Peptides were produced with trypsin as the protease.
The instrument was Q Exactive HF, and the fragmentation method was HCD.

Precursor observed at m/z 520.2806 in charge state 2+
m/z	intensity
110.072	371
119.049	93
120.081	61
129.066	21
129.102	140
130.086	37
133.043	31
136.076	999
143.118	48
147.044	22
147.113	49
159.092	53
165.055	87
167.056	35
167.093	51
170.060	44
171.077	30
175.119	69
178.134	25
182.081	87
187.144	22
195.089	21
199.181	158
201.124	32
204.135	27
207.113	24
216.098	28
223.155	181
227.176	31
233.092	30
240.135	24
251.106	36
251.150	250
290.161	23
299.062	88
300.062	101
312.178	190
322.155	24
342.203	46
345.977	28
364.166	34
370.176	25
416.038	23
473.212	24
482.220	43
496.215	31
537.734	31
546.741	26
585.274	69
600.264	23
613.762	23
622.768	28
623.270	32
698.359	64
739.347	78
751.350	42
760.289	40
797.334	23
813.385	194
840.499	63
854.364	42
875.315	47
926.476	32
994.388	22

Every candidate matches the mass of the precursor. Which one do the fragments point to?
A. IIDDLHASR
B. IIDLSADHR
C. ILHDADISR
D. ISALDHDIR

B, that is, IIDLSADHR.

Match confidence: very strong
Annotated peaks:
175.119	y1 +R
312.178	y2 +H
585.274	y5 +SAD
698.359	y6 +L
813.385	y7 +D
926.476	y8 +I
227.176	b2 +II
342.203	b3 +D
199.181	a2
110.072	immonium H